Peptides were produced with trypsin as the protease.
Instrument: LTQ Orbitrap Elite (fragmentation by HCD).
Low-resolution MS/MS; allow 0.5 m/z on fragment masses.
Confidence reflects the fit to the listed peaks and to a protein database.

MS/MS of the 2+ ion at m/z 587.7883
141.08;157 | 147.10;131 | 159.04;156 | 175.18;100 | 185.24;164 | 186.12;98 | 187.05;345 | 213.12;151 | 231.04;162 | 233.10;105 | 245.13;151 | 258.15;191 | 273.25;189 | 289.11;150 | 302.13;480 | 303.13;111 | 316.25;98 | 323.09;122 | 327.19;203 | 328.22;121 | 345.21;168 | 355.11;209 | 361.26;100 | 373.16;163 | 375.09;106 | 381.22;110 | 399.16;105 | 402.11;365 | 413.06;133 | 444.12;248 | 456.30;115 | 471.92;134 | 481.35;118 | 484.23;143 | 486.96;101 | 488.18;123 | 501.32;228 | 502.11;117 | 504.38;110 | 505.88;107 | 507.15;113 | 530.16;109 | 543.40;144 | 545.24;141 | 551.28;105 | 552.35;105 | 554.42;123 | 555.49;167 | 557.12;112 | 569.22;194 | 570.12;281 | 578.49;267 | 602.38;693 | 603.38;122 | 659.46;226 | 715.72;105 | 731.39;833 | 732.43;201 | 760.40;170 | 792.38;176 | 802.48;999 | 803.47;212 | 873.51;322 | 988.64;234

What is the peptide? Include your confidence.
ADDAAETVLNR - 99%

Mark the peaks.
159.04 -> a2; 175.18 -> y1; 187.05 -> b2; 289.11 -> y2; 302.13 -> b3; 345.21 -> a4; 355.11 -> b4-H2O; 373.16 -> b4; 402.11 -> y3; 444.12 -> b5; 501.32 -> y4; 552.35 -> y10++; 602.38 -> y5; 603.38 -> y5 13C; 731.39 -> y6; 732.43 -> y6 13C; 802.48 -> y7; 803.47 -> y7 13C; 873.51 -> y8; 988.64 -> y9

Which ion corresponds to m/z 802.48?
The identity of the m/z 802.48 peak is y7: the last 7 residues (AETVLNR), charge 1+.

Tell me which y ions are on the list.
y1, y2, y3, y4, y5, y6, y7, y8, y9 and y10.